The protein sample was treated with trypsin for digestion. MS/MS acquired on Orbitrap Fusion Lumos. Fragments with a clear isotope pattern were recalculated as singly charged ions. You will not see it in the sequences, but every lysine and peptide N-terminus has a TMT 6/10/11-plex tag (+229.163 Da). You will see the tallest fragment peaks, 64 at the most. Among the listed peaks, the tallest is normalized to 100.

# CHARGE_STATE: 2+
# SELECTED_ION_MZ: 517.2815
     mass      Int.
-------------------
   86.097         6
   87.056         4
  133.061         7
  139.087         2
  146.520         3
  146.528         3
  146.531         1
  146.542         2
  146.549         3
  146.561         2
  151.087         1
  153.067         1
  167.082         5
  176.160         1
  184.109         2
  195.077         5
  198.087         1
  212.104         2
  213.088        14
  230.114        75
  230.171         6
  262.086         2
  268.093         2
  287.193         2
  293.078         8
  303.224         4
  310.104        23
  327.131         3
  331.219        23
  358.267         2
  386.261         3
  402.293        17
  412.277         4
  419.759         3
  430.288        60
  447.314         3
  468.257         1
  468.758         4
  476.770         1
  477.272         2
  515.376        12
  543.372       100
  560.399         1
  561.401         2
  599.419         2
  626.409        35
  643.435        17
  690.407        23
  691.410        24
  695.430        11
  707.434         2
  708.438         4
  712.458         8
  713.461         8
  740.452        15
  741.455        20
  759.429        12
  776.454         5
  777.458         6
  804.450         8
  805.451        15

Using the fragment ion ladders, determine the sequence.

The precursor at m/z 517.2815, charge 2+, has a neutral mass of 1032.548 Da.

We read the b series from the N-terminus, starting from a proton (1.007):
b1 331.219: +330.212 = T with the terminal +229.16
b2 430.288: +99.069 = V
b3 543.372: +113.084 = L/I
b4 690.407: +147.035 = M(+15.99)
b5 804.450: +114.043 = N
Beyond the last b ion, up to the whole peptide (MH+, less water): 211.10 = a gap that could be N + P

Sequence with mass gaps: TVLM(+15.99)N{211.10}. Read L as L or I.

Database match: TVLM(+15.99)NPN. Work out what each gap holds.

211.10 = PN (calculated 211.096)
Peptide mass: 1032.548 Da (calculated).

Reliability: 99%
Interpreted peaks: b3 at 543.372, y2 at 230.114, b2 at 430.288, b4-64 at 626.409, b1 at 331.219, b4 at 690.407, a2 at 402.293, b5-64 at 740.452, y2-17 at 213.088, a3 at 515.376, b5 at 804.450, y1 at 133.061, whole tag at 230.171, Imm-L/I at 86.097, a5 at 776.454, a1 at 303.224, Imm-N at 87.056, b2-18 at 412.277, y3-17 at 327.131, y2-18 at 212.104, internal M(+15.99)N at 262.086